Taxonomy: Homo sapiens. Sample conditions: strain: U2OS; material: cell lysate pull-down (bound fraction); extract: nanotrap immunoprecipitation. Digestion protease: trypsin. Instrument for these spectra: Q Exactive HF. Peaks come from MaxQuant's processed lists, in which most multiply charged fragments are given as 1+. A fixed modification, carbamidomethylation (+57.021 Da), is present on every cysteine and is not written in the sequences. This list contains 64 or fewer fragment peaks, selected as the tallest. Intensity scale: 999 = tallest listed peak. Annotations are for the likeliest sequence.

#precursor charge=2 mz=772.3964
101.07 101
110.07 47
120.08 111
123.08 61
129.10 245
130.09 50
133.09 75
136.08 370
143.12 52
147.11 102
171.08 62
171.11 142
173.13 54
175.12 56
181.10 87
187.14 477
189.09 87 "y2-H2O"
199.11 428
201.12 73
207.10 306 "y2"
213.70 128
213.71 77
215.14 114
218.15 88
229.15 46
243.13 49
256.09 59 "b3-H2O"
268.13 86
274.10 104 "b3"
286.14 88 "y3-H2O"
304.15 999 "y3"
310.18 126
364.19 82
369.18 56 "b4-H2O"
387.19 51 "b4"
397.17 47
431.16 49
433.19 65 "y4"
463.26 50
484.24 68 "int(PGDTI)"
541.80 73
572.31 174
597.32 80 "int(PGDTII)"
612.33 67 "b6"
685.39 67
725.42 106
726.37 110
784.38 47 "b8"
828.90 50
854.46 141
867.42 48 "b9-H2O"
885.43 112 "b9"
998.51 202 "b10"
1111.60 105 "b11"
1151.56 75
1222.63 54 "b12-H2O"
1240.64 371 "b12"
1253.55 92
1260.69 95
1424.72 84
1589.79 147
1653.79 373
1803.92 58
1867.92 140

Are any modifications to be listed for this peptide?
No modifications to list.

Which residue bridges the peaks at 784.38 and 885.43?
gap=101.05; residue=threonine (T); residue mass=101.05

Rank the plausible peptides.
{"DGTLKPGDTIIEPTS": 0.99}